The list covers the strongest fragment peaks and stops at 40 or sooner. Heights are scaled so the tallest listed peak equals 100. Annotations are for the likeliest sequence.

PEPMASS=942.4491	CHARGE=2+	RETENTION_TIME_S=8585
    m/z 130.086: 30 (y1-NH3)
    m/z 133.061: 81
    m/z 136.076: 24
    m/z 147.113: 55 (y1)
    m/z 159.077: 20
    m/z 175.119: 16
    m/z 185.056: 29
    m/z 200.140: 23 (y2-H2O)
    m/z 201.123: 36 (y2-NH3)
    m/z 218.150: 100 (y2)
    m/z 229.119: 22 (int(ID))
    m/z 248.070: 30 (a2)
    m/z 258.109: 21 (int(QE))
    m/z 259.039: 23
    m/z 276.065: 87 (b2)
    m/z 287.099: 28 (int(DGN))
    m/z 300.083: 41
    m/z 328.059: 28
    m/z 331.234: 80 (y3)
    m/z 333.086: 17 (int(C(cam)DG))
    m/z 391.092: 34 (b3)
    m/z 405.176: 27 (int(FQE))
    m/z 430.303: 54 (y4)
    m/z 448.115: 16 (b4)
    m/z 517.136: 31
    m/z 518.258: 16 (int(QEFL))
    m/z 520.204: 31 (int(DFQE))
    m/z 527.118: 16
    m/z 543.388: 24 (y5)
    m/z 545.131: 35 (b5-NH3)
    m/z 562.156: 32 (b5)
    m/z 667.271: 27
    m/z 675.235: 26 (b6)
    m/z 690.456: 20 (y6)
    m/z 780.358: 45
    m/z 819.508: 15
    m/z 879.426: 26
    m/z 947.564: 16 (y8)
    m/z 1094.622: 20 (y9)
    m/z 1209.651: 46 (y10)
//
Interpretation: DC(cam)DGNIDFQEFLVIAK
Confidence: very strong
Mods: carbamidomethylation on C2
Elemental formula: C83H126N20O28S
Calculated mass: 1882.8771 Da
Mass error: +3.5 ppm
Matched intensity: 69%
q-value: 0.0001
Measured neutral mass: 1882.884 Da
Stretches of unproven order: D1-C2, Q9-E10

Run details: Species listed for the study: Caenorhabditis elegans and Homo sapiens. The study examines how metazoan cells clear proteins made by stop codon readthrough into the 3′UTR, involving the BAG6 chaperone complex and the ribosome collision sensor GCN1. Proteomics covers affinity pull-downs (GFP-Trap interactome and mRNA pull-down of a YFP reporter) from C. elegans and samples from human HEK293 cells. Digest: trypsin. Recorded with HCD fragmentation (instrument: Q Exactive HF).